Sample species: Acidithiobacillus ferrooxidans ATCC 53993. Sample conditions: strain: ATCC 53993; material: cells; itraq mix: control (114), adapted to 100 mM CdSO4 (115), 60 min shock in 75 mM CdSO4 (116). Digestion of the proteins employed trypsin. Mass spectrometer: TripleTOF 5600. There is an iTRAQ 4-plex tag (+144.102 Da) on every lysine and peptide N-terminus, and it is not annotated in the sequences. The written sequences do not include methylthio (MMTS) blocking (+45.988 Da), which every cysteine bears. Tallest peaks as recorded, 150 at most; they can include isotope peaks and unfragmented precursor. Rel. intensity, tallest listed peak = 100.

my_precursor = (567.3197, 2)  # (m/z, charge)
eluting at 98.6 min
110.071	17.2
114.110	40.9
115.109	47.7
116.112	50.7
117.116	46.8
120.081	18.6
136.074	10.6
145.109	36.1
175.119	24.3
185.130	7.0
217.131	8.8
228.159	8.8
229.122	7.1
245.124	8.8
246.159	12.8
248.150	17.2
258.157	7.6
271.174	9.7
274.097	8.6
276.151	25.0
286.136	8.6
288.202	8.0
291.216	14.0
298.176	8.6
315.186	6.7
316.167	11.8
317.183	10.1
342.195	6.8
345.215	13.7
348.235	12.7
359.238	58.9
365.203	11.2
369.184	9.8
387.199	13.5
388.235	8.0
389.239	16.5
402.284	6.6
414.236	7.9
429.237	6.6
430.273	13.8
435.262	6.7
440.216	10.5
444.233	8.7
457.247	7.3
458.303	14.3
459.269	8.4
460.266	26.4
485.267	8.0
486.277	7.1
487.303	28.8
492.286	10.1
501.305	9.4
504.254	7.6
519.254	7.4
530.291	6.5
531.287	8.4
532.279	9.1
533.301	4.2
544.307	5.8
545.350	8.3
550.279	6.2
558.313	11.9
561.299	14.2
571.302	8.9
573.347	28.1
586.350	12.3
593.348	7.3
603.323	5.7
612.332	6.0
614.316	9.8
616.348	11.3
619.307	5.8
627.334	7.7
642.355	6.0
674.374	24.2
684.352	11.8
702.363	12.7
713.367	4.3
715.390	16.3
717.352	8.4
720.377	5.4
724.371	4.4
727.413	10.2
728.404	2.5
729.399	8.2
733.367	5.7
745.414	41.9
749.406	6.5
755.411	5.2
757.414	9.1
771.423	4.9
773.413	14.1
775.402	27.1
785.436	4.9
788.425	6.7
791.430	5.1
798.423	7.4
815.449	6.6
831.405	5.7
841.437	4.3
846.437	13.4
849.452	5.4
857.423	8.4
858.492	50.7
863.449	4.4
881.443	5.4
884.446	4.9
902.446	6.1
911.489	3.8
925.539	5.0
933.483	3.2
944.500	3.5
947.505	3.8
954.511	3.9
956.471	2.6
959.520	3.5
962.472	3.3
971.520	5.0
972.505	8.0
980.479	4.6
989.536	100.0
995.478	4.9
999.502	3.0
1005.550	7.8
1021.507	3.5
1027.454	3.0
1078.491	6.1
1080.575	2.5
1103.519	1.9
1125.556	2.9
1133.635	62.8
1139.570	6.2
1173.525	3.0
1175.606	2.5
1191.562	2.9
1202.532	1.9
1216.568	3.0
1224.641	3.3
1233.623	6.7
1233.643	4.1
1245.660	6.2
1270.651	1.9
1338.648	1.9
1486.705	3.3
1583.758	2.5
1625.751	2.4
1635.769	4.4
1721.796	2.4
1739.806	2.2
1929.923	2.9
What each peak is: 114.11 is tag reporter | 115.11 is tag reporter | 116.11 is tag reporter | 117.12 is tag reporter | 145.11 is intact tag | 175.12 is y1 | 229.12 is y4-NH3++ | 248.15 is a1 | 271.17 is y2-NH3 | 276.15 is b1 | 288.20 is y2 | 359.24 is y3 | 389.24 is b2 | 457.25 is y4-NH3 | 460.27 is b3 | 558.31 is precursor-H2O++ | 561.30 is y5 | 573.35 is b4 | 674.37 is y6 | 727.41 is y7-H2O | 745.41 is y7 | 757.41 is b6-H2O | 775.40 is b6 | 846.44 is b7 | 858.49 is y8 | 959.52 is b8 | 1133.64 is precursor
Match: MLALSDALR
Confidence: 99%
Mods: only the fixed ones
Formula: C46[13C]3H88N13[15N]O14S
Monoisotopic mass: 1132.6396 Da
Precursor error: -13.0 ppm
Matched intensity: 43%
Backbone bonds with an ion: 7 of 8
Protein match: Phosphoenolpyruvate carboxylase (ppc, A0A2W1K3S2)
Position in protein: 452-460
Species: Acidithiobacillus ferrooxidans
Observed mass: 1132.625 Da
Residues the ladder does not order: S5-D6